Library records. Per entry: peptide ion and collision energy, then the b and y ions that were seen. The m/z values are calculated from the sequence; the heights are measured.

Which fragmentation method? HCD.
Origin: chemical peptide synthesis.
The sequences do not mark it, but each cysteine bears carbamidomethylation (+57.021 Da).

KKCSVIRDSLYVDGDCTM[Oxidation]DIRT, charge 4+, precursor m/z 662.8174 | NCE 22
1199.467: 6 [y10+]
1130.506: 8 [b19++]
999.475: 8 [b17++]
948.951: 19 [b16++]
912.391: 19 [y7+]
868.935: 81 [b15++]
843.735: 10 [b21+++]
811.422: 24 [b14++]
791.701: 10 [b20+++]
782.911: 42 [b13++]
754.006: 20 [b19+++]
752.361: 60 [y6+]
725.398: 69 [b12++]
715.670: 7 [y18+++]
675.864: 100 [b11++]
666.652: 9 [b17+++]
651.313: 70 [y5+]
632.970: 8 [b16+++]
600.237: 10 [y10++]
594.332: 31 [b10++]
579.626: 43 [b15+++]
542.724: 11 [y9++]
541.284: 10 [b14+++]
522.277: 21 [b13+++]
514.213: 7 [y8++]
504.278: 47 [y4+]
483.934: 5 [b12+++]
456.699: 38 [y7++]
450.911: 6 [b11+++]
389.251: 25 [y3+]
376.684: 27 [y6++]
326.160: 11 [y5++]
276.167: 60 [y2+]
129.102: 14 [b2++]
120.066: 12 [y1+]

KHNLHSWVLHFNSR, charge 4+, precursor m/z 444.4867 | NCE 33
1145.585: 6 [y9+]
1115.611: 2 [b9+]
1058.553: 6 [y8+]
1002.527: 1 [b8+]
903.458: 1 [b7+]
872.474: 15 [y7+]
773.405: 33 [y6+]
755.389: 5 [y12++]
717.379: 1 [b6+]
700.373: 1 [b11++]
698.368: 2 [y11++]
660.321: 54 [y5+]
641.826: 9 [y10++]
630.347: 3 [b5+]
573.296: 37 [y9++]
558.309: 5 [b9++]
549.615: 20 [y13+++]
529.780: 6 [y8++]
523.262: 100 [y4+]
503.928: 3 [y12+++]
501.767: 10 [b8++]
452.233: 9 [b7++]
436.741: 10 [y7++]
428.220: 6 [y10+++]
387.206: 13 [y6++]
382.533: 5 [y9+++]
380.204: 2 [b3+]
376.194: 39 [y3+]
330.664: 42 [y5++]
315.677: 10 [b5++]
266.161: 4 [b2+]
262.151: 7 [y2+]
175.119: 19 [y1+]

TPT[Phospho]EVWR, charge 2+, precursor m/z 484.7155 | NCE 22
867.376: 3 [y6+]
794.312: 3 [b6+]
770.323: 10 [y5+]
608.233: 8 [b5+]
589.309: 13 [y4+]
509.164: 5 [b4+]
460.267: 15 [y3+]
434.192: 100 [y6++]
380.122: 3 [b3+]
361.198: 16 [y2+]
199.108: 19 [b2+]
175.119: 10 [y1+]

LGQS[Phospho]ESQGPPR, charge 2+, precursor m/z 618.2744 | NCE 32
1122.458: 9 [y10+]
937.378: 24 [y8+]
770.379: 50 [y7+]
641.337: 74 [y6+]
554.305: 37 [y5+]
426.246: 100 [y4+]
369.224: 57 [y3+]
299.171: 13 [b3+]
272.172: 23 [y2+]
175.119: 20 [y1+]
171.113: 10 [b2+]

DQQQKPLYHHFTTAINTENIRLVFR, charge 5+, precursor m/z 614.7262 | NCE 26
961.979: 3 [b16++]
904.958: 6 [b15++]
848.416: 35 [b14++]
824.462: 3 [y14++]
814.773: 5 [y20+++]
812.897: 4 [b13++]
773.939: 5 [y13++]
762.373: 2 [b12++]
744.727: 3 [y18+++]
723.415: 5 [y12++]
711.849: 3 [b11++]
687.896: 12 [y11++]
675.338: 2 [b17+++]
641.655: 2 [b16+++]
638.315: 4 [b10++]
631.354: 100 [y10++]
574.333: 28 [y9++]
565.946: 2 [b14+++]
542.267: 3 [b13+++]
523.809: 12 [y8++]
508.585: 2 [b12+++]
459.288: 6 [y7++]
458.933: 3 [y11+++]
244.093: 5 [b2+]
175.119: 1 [y1+]

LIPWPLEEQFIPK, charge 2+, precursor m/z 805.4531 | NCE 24
1383.731: 11 [y11+]
1286.678: 2 [y10+]
1100.599: 50 [y9+]
890.462: 2 [y7+]
761.419: 1 [y6+]
748.911: 2 [y12++]
692.369: 100 [y11++]
643.843: 4 [y10++]
550.803: 9 [y9++]
324.228: 1 [b3+]
244.166: 9 [y2+]
227.175: 5 [b2+]

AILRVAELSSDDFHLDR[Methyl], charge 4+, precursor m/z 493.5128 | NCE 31
1105.491: 8 [y9+]
1018.459: 10 [y8+]
931.427: 12 [y7+]
866.546: 7 [b8+]
816.400: 10 [y6+]
753.462: 59 [b7+]
701.373: 16 [y5+]
634.002: 11 [y16+++]
624.419: 13 [b6+]
609.791: 11 [y10++]
596.308: 100 [y15+++]
558.613: 7 [y14+++]
554.305: 41 [y4+]
553.382: 8 [b5+]
553.249: 61 [y9++]
509.733: 36 [y8++]
466.217: 16 [y7++]
454.314: 8 [b4+]
417.246: 45 [y3+]
408.704: 17 [y6++]
377.235: 2 [b7++]
351.190: 31 [y5++]
304.162: 15 [y2+]
277.656: 32 [y4++]
277.195: 2 [b5++]
227.660: 3 [b4++]
189.135: 19 [y1+]
185.128: 17 [b2+]

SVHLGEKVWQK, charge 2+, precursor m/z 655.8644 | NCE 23
1164.616: 11 [b10+]
1124.621: 4 [y9+]
1036.557: 11 [b9+]
987.562: 28 [y8+]
874.478: 46 [y7+]
850.478: 13 [b8+]
817.457: 3 [y6+]
751.410: 6 [b7+]
688.414: 7 [y5+]
623.315: 10 [b6+]
612.348: 3 [y10++]
582.812: 14 [b10++]
562.814: 100 [y9++]
560.319: 8 [y4+]
494.272: 5 [b5+]
461.251: 12 [y3+]
437.251: 28 [b4+]
324.167: 36 [b3+]
275.171: 8 [y2+]
147.113: 10 [y1+]

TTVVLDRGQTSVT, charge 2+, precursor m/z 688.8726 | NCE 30
1257.680: 12 [b12+]
1174.643: 37 [y11+]
1158.611: 59 [b11+]
1075.574: 76 [y10+]
1071.579: 27 [b10+]
976.506: 90 [y9+]
970.532: 47 [b9+]
863.422: 49 [y8+]
842.473: 6 [b8+]
785.452: 16 [b7+]
748.395: 10 [y7+]
629.350: 6 [b6+]
579.809: 6 [b11++]
536.293: 18 [b10++]
535.272: 2 [y5+]
485.769: 25 [b9++]
407.214: 10 [y4+]
401.239: 57 [b4+]
306.166: 6 [y3+]
302.171: 76 [b3+]
219.134: 47 [y2+]
203.103: 100 [b2+]
120.066: 27 [y1+]